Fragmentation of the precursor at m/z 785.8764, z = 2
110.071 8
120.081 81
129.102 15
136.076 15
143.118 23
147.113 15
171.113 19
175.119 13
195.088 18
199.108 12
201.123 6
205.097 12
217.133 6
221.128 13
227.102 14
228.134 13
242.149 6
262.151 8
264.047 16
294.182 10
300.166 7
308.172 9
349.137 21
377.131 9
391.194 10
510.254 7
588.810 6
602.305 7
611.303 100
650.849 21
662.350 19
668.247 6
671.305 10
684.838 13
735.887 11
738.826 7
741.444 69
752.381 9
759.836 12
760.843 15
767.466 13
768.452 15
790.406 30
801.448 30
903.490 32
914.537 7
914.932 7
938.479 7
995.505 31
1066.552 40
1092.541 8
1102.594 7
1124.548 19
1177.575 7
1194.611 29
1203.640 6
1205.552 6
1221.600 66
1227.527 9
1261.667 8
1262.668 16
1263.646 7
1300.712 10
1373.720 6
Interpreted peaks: 175.119 y(1) +R; 262.151 y(2) +S; 391.194 y(3) +E; 662.350 y(6) +SAI; 790.406 y(7) +Q; 903.490 y(8) +L; 1066.552 y(9) +Y; 1194.611 y(10) +Q; 264.047 b(3) +C[+45.9877]GG; 377.131 b(4) +I; 668.247 b(6) +QY; 1177.575 y(10)-NH3; 588.810 y(10)-H2O²⁺; 349.137 a(4); 228.134 internal-GGI; 136.076 imm. Y
Interpretation: C[+45.9877]GGIQYLQSAIESR - confident
Calculated mass: 1569.7279 Da | Precursor mass error: +6.6 ppm | Intensity explained: 25% | Order not shown by the fragments: C1-G3, S9-I11

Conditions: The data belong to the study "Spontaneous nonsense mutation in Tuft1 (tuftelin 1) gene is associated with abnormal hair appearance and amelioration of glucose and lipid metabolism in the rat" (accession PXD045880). Species: Rattus norvegicus. Sample conditions: strain: BXH6 recombinant inbred; material: liver; genotype: wild type. Digestion: trypsin. The mass spectrometer used was Orbitrap Exploris 480, with HCD as the fragmentation method.